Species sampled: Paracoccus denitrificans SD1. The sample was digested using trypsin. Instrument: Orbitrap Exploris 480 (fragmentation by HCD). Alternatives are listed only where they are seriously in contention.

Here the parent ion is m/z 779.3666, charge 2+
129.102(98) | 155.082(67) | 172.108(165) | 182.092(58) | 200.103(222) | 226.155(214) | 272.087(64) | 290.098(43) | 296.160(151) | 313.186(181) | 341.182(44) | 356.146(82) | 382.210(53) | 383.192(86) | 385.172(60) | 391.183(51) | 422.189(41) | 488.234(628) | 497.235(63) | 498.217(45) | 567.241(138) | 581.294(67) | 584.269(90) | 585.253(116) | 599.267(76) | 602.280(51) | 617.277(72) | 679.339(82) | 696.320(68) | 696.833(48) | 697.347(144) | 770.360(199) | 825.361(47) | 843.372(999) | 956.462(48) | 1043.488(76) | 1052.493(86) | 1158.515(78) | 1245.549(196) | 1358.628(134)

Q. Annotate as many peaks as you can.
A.
391.183 → y3 +KDE
488.234 → y4 +P
617.277 → y5 +E
843.372 → y7 +PE
422.189 → y7++
956.462 → y8 +I
1043.488 → y9 +S
1158.515 → y10 +D
1245.549 → y11 +S
1358.628 → y12 +L
200.103 → b2 +QA
313.186 → b3 +L
602.280 → b6 +SDS
599.267 → y5-H2O
825.361 → y7-H2O
182.092 → b2-H2O
296.160 → b3-NH3
382.210 → b4-H2O
383.192 → b4-NH3
497.235 → b5-H2O
498.217 → b5-NH3
584.269 → b6-H2O
585.253 → b6-NH3
697.347 → b7-H2O
1052.493 → b10-H2O
696.833 → b13-H2O++
172.108 → a2
770.360 → p-H2O++
226.155 → internal PK
272.087 → internal SDS-H2O
290.098 → internal SDS
341.182 → internal PKD
356.146 → internal PEE
581.294 → internal PEEPK
696.320 → internal PEEPKD

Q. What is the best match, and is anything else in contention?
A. QALSDSIPEEPKDE (confidence 99%)

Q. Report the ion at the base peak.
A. The peak at m/z 843.372 is the ion y7, which here means the last 7 residues (PEEPKDE), charge 1+.